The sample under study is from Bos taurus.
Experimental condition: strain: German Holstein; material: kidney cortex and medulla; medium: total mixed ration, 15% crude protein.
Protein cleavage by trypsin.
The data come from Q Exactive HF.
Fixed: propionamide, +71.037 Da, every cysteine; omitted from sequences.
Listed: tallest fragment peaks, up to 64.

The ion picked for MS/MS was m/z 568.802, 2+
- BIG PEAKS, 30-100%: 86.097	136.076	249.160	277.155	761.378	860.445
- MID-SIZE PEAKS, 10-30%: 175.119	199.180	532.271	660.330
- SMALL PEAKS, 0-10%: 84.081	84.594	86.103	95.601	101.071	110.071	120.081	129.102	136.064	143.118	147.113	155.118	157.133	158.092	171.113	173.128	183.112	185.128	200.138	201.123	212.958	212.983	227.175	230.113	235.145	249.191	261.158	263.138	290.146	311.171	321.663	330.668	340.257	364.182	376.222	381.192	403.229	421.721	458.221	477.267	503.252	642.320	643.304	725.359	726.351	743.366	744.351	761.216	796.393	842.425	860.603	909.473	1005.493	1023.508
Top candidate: LYVTQELDR (0.99)
PTMs: none
Monoisotopic mass: 1135.5873 Da
Bond coverage: 8 of 8
Taxon: Bos taurus
Ion assignments: y(1) = 175.12, y(2) = 290.15, y(3) = 403.23, y(4) = 532.27, y(5) = 660.33, y(5)^2 = 330.67, y(6) = 761.38, y(6)^2 = 381.19, y(7) = 860.45, y(8) = 1023.51, b(2) = 277.16, b(3) = 376.22, b(4) = 477.27, y(1)-NH3 = 158.09, y(5)-H2O = 642.32, y(5)-NH3 = 643.30, y(5)-H2O^2 = 321.66, y(6)-H2O = 743.37, y(6)-NH3 = 744.35, y(7)-H2O^2 = 421.72, y(8)-H2O = 1005.49, y(8)-H2O^2 = 503.25, a(2) = 249.16, internal-VT-CO = 173.13, internal-VT-H2O = 183.11, internal-VT = 201.12, internal-TQ = 230.11, internal-YV-CO = 235.15, internal-YV = 263.14, internal-VTQE = 458.22, L/I immonium = 86.10, Q immonium = 101.07, Y immonium = 136.08
Looks chimeric with: LIIAGTSAYAR, 2+, precursor 568.33. Ions: b(2) = 227.18, b(3) = 340.26, y(7) = 725.36, y(8) = 796.39, y(9) = 909.47